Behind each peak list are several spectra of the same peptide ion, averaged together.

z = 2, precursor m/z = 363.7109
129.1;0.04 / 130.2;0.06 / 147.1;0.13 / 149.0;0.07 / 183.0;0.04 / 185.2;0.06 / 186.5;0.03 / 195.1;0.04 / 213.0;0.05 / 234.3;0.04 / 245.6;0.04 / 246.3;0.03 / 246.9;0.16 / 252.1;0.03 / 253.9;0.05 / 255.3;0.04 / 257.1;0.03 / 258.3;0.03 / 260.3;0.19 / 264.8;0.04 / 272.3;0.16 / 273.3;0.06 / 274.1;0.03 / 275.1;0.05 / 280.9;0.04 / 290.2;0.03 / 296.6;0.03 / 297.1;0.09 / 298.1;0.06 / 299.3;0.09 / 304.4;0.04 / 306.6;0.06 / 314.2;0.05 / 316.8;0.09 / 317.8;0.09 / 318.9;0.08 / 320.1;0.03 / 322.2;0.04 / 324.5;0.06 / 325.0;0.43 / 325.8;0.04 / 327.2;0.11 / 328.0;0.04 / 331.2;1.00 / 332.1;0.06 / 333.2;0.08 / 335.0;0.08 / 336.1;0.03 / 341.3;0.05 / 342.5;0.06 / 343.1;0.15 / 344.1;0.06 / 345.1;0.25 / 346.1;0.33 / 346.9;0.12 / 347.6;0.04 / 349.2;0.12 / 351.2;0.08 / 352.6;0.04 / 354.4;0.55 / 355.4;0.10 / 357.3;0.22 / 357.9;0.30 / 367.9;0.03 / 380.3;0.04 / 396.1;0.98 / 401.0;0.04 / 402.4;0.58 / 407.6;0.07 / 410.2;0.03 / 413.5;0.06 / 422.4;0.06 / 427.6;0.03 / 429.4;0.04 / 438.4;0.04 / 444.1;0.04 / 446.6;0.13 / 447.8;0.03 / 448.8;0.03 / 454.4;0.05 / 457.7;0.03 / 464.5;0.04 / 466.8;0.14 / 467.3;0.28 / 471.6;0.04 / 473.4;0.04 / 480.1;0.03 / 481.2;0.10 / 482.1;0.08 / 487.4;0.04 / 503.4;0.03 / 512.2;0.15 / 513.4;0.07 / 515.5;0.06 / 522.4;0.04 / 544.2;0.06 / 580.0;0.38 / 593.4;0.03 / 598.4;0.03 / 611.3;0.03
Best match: E(pyro)AAAAALK (probable, 90%)
Explained intensity: 39%
Protein: NAD(P)H dehydrogenase [quinone] 1 (NQO1, P15559)
Protein's organism: Homo sapiens
Order not fixed by the main ion series: E1-A2
Assignments: 147.1 (y1) | 260.3 (y2) | 331.2 (y3) | 402.4 (y4) | 183.0 (b2) | 325.0 (b4) | 396.1 (b5) | 467.3 (b6) | 354.4 (precursor-H2O^2+)

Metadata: The sample was prepared from Homo sapiens. The method of fragmentation was CID. Fragment tolerance: 0.5 m/z.